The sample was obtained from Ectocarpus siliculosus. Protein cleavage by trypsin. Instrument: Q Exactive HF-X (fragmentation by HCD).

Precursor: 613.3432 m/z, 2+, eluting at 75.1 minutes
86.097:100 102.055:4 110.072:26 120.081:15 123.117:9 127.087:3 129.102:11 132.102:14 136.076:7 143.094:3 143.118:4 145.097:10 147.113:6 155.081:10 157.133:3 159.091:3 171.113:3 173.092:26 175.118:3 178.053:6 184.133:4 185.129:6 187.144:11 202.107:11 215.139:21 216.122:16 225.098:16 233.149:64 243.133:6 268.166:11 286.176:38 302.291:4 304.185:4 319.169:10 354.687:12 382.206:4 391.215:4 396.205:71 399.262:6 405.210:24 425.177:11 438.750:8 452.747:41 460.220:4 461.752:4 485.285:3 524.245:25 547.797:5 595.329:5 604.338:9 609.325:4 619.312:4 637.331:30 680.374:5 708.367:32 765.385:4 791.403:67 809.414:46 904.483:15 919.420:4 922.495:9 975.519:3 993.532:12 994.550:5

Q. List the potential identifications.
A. HSAEVLATLATL
Posterior probability: 0.99

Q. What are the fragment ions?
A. 86.097 [immonium L/I], 102.055 [immonium E], 110.072 [immonium H], 132.102 [y1], 145.097 [int(AT-CO)], 155.081 [int(AT-H2O)], 157.133 [int(LA-CO)], 173.092 [int(AT)], 185.129 [int(LA)], 215.139 [y2-H2O], 225.098 [b2], 233.149 [y2], 286.176 [y3-H2O], 304.185 [y3], 319.169 [b6 2+], 354.687 [b7 2+], 396.205 [b8-H2O 2+], 399.262 [y4-H2O], 405.210 [b8 2+], 425.177 [b4], 452.747 [b9-H2O 2+], 461.752 [b9 2+], 524.245 [b5], 547.797 [b11 2+], 604.338 [precursor-H2O 2+], 619.312 [b6-H2O], 637.331 [b6], 680.374 [a7], 708.367 [b7], 791.403 [b8-H2O], 809.414 [b8], 904.483 [b9-H2O], 922.495 [b9], 975.519 [b10-H2O], 993.532 [b10]

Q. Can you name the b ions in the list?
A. b2, b4, b5, b6, b7, b8, b9, b10 and b11.

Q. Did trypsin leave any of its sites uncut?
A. It has none.

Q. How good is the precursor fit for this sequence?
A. Computed m/z 613.3430, giving +0.4 ppm error.

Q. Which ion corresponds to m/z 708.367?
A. The peak at m/z 708.367 belongs to b7, i.e. the first 7 residues (HSAEVLA), charge 1+.